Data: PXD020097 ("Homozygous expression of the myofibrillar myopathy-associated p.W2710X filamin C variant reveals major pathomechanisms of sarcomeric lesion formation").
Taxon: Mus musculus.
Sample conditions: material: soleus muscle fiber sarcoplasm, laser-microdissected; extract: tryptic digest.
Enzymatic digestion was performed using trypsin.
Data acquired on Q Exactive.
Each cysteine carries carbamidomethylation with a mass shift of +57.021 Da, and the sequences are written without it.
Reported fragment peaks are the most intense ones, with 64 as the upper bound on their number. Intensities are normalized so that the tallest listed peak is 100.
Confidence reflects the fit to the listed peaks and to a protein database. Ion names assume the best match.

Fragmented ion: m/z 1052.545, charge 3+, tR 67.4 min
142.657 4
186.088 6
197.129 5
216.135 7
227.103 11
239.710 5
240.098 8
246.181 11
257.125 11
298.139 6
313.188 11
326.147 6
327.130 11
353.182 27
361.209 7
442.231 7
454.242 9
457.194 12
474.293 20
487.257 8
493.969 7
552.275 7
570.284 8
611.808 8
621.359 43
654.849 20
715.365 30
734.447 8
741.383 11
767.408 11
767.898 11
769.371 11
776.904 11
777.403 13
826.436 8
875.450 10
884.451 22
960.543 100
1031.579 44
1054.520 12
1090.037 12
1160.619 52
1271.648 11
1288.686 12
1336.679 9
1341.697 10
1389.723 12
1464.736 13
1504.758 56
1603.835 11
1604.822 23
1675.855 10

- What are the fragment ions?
  246.181 is y2, 361.209 is y3, 474.293 is y4, 621.359 is y5, 734.447 is y6, 960.543 is y8, 1031.579 is y9, 1160.619 is y10, 1288.686 is y11, 1389.723 is y12, 1504.758 is y13, 1603.835 is y14, 186.088 is b2, 257.125 is b3, 741.383 is b14²⁺, 776.904 is b15²⁺, 826.436 is b16²⁺, 1271.648 is y11-NH3, 240.098 is b3-NH3, 326.147 is b4-H2O, 327.130 is b4-NH3, 454.242 is b5-H2O, 552.275 is b6-NH3, 767.408 is b8-NH3, 611.808 is b12-H2O²⁺, 1336.679 is b13-NH3, 1464.736 is b14-NH3, 767.898 is b15-H2O²⁺, 1054.520 is b20-NH3²⁺, 1090.037 is b21-NH3²⁺, 216.135 is internal SK, 227.103 is internal PE, 298.139 is internal EAP, 313.188 is internal SKP, 442.231 is internal EIQA, 457.194 is internal PTEE, 487.257 is internal PEIF, 715.365 is internal PEIFLD, 777.403 is b15²⁺ 13C

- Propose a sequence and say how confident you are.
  {"QGASKPSKPTEEIQAVDTQEAPEIFLDVK": "99%"}